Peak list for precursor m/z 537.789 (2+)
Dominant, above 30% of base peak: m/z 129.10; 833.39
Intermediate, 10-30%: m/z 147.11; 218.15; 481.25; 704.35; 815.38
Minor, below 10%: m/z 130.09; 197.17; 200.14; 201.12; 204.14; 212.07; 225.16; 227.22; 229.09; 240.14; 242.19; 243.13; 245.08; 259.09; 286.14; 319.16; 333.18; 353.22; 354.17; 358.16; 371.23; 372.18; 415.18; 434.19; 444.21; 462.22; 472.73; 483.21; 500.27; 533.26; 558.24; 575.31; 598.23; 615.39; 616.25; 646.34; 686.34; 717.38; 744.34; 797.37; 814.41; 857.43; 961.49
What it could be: {"LKEELEDAK": 0.99}
PTMs: none; Formula: C46H79N11O18; Explained intensity: 89%; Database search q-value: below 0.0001; Source protein: Eukaryotic translation initiation factor 4 gamma 1-like isoform X1 (eif4g1b, A0AC58HE06); Location: 941-949
Peak annotations: y1-H2O at 129.10, y1-NH3 at 130.09, y1 at 147.11, y2-H2O at 200.14, y2-NH3 at 201.12, y2 at 218.15, b2-NH3 at 225.16, b2 at 242.19, internal EL at 243.13, internal ED at 245.08, internal EE at 259.09, y3 at 333.18, b3-H2O at 353.22, internal EEL-H2O at 354.17, internal LED at 358.16, b3 at 371.23, internal EEL at 372.18, y4-H2O at 444.21, y4 at 462.22, y8-NH3++ at 472.73, y8++ at 481.25, b4 at 500.27, y5 at 575.31, y6-H2O at 686.34, y6 at 704.35, y7-H2O at 815.38, y7 at 833.39, b7 at 857.43, y8 at 961.49

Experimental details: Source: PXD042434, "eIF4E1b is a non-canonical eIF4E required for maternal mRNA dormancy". The material is from Danio rerio. Enzymatic digestion was performed using trypsin. Fragmentation type: HCD.